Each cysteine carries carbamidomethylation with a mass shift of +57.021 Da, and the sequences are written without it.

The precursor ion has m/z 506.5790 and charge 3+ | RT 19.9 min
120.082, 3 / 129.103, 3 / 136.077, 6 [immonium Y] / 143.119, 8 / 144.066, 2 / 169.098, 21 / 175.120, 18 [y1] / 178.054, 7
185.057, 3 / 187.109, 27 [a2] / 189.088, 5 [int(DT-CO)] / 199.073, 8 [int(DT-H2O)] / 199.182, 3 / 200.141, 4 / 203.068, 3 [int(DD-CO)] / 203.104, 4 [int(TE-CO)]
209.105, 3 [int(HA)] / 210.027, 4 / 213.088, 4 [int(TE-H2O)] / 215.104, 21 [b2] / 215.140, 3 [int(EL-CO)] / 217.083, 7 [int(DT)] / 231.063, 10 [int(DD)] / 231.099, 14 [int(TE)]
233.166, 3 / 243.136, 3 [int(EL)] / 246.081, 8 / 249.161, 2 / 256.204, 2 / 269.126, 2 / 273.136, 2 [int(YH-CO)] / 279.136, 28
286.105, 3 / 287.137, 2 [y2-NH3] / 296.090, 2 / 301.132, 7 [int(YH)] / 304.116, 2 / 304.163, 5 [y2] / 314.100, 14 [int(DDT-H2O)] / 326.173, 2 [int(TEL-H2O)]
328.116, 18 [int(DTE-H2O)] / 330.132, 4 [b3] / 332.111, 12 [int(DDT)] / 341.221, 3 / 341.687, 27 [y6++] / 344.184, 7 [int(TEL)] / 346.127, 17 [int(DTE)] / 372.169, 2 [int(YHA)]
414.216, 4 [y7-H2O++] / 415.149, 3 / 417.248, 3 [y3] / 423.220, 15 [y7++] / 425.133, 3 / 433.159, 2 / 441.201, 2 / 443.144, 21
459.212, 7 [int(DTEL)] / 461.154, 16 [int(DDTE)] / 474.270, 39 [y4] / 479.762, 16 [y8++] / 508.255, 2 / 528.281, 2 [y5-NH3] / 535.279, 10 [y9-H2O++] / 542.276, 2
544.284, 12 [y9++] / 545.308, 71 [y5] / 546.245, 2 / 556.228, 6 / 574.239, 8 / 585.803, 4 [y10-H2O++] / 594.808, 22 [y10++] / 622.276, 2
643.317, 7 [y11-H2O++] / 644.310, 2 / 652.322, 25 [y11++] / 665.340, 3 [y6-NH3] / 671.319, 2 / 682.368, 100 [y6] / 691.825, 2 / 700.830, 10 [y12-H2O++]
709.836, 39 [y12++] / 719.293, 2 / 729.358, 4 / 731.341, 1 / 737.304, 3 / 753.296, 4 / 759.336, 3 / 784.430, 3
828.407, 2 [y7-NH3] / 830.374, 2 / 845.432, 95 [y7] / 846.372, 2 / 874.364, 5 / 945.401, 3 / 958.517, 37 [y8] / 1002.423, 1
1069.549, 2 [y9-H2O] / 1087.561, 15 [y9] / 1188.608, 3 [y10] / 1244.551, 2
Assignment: VDDTELYHAGIER 99%
PTMs: none | Chemical formula: C65H100N18O24 | Error: -0.4 ppm | Matched intensity: 80% | Protein: Deoxyhypusine synthase-like protein (dys-1, Q1Q3T5) | Precursor neutral mass: 1516.715 Da | Residues whose order the peaks leave open: none

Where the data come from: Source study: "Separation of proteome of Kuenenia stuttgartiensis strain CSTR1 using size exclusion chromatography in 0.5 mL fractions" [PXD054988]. The specimen is from Candidatus Kuenenia stuttgartensis. Experimental condition: run type: fraction series; strain: CSTR1; material: cell extract; extract: size exclusion fraction F4 (0.5 mL); fraction: F4. Digestion: trypsin. Note that the data were acquired on Orbitrap Fusion with HCD fragmentation.